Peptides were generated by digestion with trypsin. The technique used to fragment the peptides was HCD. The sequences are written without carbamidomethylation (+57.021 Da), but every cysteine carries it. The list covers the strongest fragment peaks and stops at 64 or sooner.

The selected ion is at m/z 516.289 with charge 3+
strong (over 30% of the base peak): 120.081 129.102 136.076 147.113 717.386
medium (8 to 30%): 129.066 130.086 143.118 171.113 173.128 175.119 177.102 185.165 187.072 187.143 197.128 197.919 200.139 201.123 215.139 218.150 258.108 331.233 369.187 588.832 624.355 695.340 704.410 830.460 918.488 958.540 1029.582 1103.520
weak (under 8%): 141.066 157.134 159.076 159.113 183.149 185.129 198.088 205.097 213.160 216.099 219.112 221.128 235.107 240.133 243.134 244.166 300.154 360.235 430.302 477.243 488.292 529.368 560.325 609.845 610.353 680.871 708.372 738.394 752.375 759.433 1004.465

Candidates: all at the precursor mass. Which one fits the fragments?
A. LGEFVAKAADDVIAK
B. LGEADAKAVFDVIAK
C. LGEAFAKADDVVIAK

Which one? C, LGEAFAKADDVVIAK.

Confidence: 0.99
Labelled peaks: {"147.11": "y1", "218.15": "y2", "331.23": "y3", "430.30": "y4", "529.37": "y5", "759.43": "y7", "830.46": "y8", "958.54": "y9", "1029.58": "y10", "588.83": "y11²⁺", "624.36": "y12²⁺", "171.11": "b2", "300.15": "b3", "717.39": "b7", "129.10": "y1-H2O", "130.09": "y1-NH3", "200.14": "y2-H2O", "201.12": "y2-NH3", "708.37": "y14-H2O²⁺", "143.12": "a2", "157.13": "int(IA-CO)", "159.08": "int(GE-CO)", "185.13": "int(IA)", "185.17": "int(VI-CO)", "187.07": "int(GE)", "213.16": "int(VI)", "219.11": "int(AF)", "258.11": "int(GEA)", "120.08": "imm(F)"}